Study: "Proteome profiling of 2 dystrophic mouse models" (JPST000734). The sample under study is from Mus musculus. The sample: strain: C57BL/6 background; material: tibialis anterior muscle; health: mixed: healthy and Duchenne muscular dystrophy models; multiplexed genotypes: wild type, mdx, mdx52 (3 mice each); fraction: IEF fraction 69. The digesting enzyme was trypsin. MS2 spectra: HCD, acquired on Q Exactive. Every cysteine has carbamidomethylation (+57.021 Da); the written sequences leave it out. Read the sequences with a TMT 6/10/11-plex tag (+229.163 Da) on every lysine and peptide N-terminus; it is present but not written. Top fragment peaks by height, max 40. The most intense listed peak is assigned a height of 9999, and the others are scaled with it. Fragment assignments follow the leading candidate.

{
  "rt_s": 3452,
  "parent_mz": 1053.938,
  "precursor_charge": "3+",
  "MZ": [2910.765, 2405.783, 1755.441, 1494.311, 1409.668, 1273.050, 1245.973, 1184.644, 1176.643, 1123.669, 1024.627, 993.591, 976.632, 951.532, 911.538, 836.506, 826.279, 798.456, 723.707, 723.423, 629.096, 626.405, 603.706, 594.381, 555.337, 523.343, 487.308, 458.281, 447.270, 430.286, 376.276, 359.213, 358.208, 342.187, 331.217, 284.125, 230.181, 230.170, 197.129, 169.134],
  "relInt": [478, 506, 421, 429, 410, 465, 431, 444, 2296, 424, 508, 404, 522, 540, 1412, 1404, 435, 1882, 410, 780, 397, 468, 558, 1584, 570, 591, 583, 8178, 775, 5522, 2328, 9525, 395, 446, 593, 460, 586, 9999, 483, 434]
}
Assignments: -
Sequence: no peptide assigned
Observed mass: 3158.792 Da